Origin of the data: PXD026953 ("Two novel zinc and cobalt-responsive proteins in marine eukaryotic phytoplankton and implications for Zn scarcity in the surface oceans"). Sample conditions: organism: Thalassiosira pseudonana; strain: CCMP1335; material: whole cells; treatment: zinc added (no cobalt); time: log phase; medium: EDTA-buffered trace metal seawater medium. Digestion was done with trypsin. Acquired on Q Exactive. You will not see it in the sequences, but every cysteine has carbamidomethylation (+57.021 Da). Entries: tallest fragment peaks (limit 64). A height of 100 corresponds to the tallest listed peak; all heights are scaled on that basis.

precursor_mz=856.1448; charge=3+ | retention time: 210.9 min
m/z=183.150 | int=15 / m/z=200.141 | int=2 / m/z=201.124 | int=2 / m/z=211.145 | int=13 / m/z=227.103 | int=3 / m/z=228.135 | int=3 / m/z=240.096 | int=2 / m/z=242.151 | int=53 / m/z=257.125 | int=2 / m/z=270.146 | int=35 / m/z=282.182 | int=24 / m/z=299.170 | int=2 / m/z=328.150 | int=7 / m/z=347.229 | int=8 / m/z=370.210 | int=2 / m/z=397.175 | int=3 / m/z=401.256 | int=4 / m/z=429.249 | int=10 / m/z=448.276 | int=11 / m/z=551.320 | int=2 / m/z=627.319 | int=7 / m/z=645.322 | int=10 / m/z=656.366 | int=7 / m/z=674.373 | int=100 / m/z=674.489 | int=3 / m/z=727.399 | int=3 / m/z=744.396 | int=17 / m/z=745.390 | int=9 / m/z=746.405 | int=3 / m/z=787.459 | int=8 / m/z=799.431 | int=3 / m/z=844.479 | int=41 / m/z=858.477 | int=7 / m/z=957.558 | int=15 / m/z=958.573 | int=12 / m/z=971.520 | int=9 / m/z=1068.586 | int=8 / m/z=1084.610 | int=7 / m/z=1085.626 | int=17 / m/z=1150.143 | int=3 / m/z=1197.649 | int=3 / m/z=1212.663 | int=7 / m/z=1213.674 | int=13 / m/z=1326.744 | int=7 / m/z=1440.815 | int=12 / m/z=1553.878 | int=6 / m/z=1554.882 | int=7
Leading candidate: (ac)-AGVPIAFSEVLNLQQLGIPETSIK
Posterior probability: 99%
Modifications: acetylation on the N-terminus
Formula: C117H192N28O36
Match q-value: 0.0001
Neutral mass: 2565.413 Da
Peak assignments:
674.37  y6
242.15  a3
844.48  y8
270.15  b3
282.18  internal PIA
1085.63  y10
957.56  y9
183.15  internal PI-28
211.15  internal PI
1213.67  y11
1440.82  y13
448.28  y4
645.32  internal PIAFSE
429.25  internal PIAF
347.23  y3
1068.59  y10-17
787.46  y7
1554.88  y14 isotope
656.37  y6-18
328.15  internal PET
1553.88  y14
228.14  internal LN
227.10  internal PE
370.21  internal LQQ
257.13  internal QQ
551.32  b6
201.12  internal SI
299.17  internal QLG
200.14  internal LN-28